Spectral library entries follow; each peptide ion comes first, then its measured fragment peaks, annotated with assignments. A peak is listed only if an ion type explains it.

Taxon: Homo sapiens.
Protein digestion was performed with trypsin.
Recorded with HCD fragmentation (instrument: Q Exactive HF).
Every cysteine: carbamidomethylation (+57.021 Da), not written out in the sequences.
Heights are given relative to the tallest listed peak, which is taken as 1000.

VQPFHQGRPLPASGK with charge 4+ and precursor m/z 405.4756
120.081|350 [immonium F]
129.102|1000 [y1-18]
130.086|452 [y1-17]
147.113|444 [y1]
186.124|115 [y2-18]
204.134|280 [y2]
211.108|299 [b2-17]
228.134|285 [b2]
257.140|109 [internal FH-28]
266.125|106 [internal HQ]
285.135|238 [internal FH]
291.166|262 [y3]
383.216|299 [y11(3+)]
441.762|159 [y9(2+)]
459.257|342 [y5]
464.589|251 [y13(3+)]
505.791|280 [y10(2+)]
574.320|683 [y11(2+)]
647.854|352 [y12(2+)]
882.517|143 [y9]
1010.573|167 [y10]
Certainty: 99%

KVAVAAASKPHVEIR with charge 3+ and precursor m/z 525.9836
175.119|297 [y1]
288.203|249 [y2]
375.716|203 [y6(2+)]
554.318|160 [y10(2+)]
589.835|267 [y11(2+)]
674.888|426 [y13(2+)]
724.421|152 [y14(2+)]
750.425|1000 [y6]
965.555|156 [y8]
1036.588|152 [y9]
Certainty: 99%